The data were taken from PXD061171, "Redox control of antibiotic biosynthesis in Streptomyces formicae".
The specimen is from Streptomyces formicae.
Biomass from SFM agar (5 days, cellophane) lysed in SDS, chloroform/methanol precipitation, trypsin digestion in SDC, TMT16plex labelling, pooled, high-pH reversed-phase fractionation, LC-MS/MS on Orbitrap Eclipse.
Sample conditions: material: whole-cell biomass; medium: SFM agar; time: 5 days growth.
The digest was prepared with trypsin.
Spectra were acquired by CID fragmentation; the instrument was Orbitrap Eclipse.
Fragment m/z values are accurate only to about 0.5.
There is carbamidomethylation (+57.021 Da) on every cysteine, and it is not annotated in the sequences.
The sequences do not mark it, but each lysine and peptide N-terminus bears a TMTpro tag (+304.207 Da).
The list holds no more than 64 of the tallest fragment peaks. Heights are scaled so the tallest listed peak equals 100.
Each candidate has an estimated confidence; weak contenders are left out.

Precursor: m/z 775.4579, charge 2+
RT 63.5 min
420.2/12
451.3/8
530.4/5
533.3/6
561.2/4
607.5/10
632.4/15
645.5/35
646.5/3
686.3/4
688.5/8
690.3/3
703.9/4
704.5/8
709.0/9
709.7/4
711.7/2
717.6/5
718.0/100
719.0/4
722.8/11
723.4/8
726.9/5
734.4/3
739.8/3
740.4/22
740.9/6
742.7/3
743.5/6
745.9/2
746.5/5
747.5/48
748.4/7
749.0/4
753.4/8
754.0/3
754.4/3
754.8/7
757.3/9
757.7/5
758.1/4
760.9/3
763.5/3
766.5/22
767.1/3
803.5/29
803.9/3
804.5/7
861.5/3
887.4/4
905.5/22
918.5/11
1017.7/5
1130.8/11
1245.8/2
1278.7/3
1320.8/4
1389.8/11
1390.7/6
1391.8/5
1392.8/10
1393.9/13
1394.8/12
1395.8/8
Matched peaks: 645.5 (y3 +PKP), 746.5 (y4 +T), 803.5 (y5 +G), 918.5 (y6 +D), 1017.7 (y7 +V), 1130.8 (y8 +L), 420.2 (b1 +D), 533.3 (b2 +L), 632.4 (b3 +V), 747.5 (b4 +D), 804.5 (b5 +G), 905.5 (b6 +T), 718.0 (b8++ +PK), 530.4 (y2-H2O), 887.4 (b6-H2O), 766.5 (precursor-H2O++), 646.5 (y3 iso1), 748.4 (b4 iso1)
Peptide: DLVDGTPKP
Match confidence: 0.99
Modifications: only the fixed ones
Molecular formula: C57[13C]14H118N12[15N]4O21
Monoisotopic mass: 1548.9009 Da
Precursor mass error: +0.3 ppm
Bond coverage: 7 of 8